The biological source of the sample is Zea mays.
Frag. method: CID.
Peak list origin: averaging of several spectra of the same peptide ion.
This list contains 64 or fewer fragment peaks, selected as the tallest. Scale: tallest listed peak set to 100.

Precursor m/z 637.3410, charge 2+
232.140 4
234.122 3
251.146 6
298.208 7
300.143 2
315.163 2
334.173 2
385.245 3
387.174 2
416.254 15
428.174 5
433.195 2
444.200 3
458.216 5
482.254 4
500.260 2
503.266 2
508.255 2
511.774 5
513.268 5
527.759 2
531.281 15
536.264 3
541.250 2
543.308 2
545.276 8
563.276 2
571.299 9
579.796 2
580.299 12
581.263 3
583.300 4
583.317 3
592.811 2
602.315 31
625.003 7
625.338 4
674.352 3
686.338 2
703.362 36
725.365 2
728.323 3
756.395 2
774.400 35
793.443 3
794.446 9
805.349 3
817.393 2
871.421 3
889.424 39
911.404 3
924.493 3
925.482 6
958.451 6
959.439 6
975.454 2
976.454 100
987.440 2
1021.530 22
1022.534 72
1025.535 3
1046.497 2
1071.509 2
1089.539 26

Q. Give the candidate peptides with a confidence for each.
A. ALISDATADAIGR
Posterior probability: 99%

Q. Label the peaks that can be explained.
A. 232.14 y2 +GR, 416.25 y4 +AI, 531.28 y5 +D, 602.32 y6 +A, 703.36 y7 +T, 774.40 y8 +A, 889.42 y9 +D, 976.45 y10 +S, 1089.54 y11 +I, 545.28 y11++, 298.21 b3 +ALI, 385.25 b4 +S, 500.26 b5 +D, 571.30 b6 +A, 513.27 y5-H2O, 686.34 y7-NH3, 756.40 y8-H2O, 871.42 y9-H2O, 958.45 y10-H2O, 959.44 y10-NH3, 536.26 y11-H2O++, 592.81 y12-H2O++, 482.25 b5-H2O, 725.37 b8-H2O, 543.31 a6

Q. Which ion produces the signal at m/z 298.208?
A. m/z 298.208 = b3; the first 3 residues (ALI), charge 1+.

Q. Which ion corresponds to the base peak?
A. m/z: 976.454 | Ion: y10 | Description: the last 10 residues (SDATADAIGR), charge 1+

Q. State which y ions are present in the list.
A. y2, y4, y5, y6, y7, y8, y9, y10 and y11.

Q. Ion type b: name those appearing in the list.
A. b3, b4, b5 and b6.